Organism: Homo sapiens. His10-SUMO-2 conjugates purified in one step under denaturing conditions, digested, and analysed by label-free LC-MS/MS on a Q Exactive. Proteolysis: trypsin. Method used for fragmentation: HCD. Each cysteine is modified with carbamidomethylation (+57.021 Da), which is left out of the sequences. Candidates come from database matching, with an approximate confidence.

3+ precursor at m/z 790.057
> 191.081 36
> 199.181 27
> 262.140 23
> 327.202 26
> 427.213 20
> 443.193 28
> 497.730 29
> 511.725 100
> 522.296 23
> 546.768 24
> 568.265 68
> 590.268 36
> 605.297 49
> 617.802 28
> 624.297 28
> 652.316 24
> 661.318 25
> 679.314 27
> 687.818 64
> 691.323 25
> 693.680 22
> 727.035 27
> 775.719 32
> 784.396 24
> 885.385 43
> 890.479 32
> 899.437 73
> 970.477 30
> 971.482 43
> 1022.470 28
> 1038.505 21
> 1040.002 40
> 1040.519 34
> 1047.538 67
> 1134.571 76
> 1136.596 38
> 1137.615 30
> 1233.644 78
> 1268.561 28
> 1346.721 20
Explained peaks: 262.140 [y2], 522.296 [y4], 1047.538 [y9], 1134.571 [y10], 1233.644 [y11], 1346.721 [y12], 971.482 [y17²⁺], 1040.002 [y18²⁺], 693.680 [y18³⁺], 191.081 [b1], 427.213 [b3], 885.385 [b7], 443.193 [b7²⁺], 511.725 [b8²⁺], 568.265 [b9²⁺], 617.802 [b10²⁺], 661.318 [b11²⁺], 652.316 [b11-H2O²⁺]
Peptide: [Carbamyl]-FVHSENQHLVSPEALDFLDK (99%)
Elemental formula: C106H158N28O34; Calculated mass: 2367.1495 Da; Precursor neutral mass: 2367.149 Da